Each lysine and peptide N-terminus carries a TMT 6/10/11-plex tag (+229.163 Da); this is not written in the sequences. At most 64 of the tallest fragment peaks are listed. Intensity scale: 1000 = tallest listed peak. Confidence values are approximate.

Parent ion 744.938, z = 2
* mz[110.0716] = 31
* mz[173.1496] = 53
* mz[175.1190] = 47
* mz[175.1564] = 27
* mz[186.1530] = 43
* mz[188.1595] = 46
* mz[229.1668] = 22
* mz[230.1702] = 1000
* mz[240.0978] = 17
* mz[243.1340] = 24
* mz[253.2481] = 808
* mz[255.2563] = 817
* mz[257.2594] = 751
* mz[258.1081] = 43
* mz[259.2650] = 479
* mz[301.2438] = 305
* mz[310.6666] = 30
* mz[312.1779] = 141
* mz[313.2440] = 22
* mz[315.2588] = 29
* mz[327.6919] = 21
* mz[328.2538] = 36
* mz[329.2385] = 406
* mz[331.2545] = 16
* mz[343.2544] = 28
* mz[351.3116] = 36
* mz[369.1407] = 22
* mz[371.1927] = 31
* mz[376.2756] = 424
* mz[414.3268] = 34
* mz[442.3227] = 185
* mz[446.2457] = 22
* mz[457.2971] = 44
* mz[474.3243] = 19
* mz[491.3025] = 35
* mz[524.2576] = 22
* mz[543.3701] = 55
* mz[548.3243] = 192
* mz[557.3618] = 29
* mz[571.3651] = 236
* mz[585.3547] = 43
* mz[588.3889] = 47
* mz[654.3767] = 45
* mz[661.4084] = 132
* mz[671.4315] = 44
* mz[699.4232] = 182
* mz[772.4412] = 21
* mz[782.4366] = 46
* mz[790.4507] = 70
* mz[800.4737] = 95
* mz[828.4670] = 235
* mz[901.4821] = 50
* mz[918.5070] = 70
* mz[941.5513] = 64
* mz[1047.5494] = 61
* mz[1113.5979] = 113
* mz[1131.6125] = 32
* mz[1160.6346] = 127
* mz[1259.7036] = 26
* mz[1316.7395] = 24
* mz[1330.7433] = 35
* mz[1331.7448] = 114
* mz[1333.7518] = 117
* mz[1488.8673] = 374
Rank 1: VLEQELGDK [99%]
PTMs: only the fixed ones; Elemental formula: C60[13C]8H115N13[15N]2O21; Explained intensity: 52%; Cleavages seen: 8 of 8; Species: Pisum sativum; Neutral mass: 1487.861 Da; Order not shown by the fragments: none
Peak annotations: 376.2756 y1, 491.3025 y2, 548.3243 y3, 661.4084 y4, 790.4507 y5, 918.5070 y6, 1047.5494 y7, 1160.6346 y8, 329.2385 b1, 442.3227 b2, 571.3651 b3, 699.4232 b4, 828.4670 b5, 941.5513 b6, 1113.5979 b8, 772.4412 y5-18, 901.4821 y6-17, 301.2438 a1, 414.3268 a2, 543.3701 a3, 671.4315 a4, 800.4737 a5, 1488.8673 precursor, 371.1927 internal LEQ, 230.1702 cleaved tag

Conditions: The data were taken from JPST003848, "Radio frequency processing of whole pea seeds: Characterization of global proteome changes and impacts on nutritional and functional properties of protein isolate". Sample organism: Lathyrus oleraceus subsp. oleraceus. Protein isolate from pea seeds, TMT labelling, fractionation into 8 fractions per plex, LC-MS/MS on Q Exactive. Sample conditions: material: seed protein isolate. Digestion protease: trypsin. Instrument: Q Exactive.